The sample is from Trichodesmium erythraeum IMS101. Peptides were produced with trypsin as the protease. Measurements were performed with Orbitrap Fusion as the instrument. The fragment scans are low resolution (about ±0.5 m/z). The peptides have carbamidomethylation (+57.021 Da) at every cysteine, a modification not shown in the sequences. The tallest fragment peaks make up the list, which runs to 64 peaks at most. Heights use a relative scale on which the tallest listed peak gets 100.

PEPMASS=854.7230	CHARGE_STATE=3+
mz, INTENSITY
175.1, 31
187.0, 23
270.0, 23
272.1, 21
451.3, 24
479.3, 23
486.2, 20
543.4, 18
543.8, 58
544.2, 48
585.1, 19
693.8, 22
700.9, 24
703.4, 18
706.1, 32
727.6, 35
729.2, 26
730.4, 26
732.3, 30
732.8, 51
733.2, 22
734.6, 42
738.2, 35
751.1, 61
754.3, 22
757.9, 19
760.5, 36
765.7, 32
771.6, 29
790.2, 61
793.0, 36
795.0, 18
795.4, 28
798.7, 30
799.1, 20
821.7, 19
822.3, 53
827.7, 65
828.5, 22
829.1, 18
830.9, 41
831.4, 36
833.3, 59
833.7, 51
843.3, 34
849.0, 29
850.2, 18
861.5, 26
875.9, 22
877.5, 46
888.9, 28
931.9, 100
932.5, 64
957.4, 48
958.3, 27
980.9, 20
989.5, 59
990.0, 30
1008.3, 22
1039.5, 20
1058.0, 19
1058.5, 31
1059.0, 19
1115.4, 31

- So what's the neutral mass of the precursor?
  Neutral mass: 2561.147 Da; formula: (m/z − 1.00728) × 3.

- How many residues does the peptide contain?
  Length: 22 residues.

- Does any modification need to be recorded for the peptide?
  Yes, this peptide has oxidation on M3.

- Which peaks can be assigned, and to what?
  175.1 [y1], 543.4 [y5], 957.4 [y8], 479.3 [y8^2], 700.9 [y12^2], 757.9 [y13^2], 830.9 [y14^2], 888.9 [y15^2], 931.9 [y16^2], 989.5 [y17^2], 1058.0 [y18^2], 1115.4 [y19^2], 793.0 [y20^3], 187.0 [b2], 585.1 [b5], 849.0 [prec-H2O^3], 958.3 [y8 isotope]

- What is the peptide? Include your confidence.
  DAM[Oxidation]NHDSDFIAQDEREEAILAR
Certainty: 0.99

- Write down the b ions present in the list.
  b2 and b5.

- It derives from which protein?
  Polysaccharide pyruvyl transferase domain-containing protein (Tery_3237, Q10ZH2), residues 209 to 230.

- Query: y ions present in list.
  y1, y5, y8, y12, y13, y14, y15, y16, y17, y18, y19 and y20.

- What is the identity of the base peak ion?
  The m/z 931.9 peak is y16^2, meaning the last 16 residues (SDFIAQDEREEAILAR), charge 2+.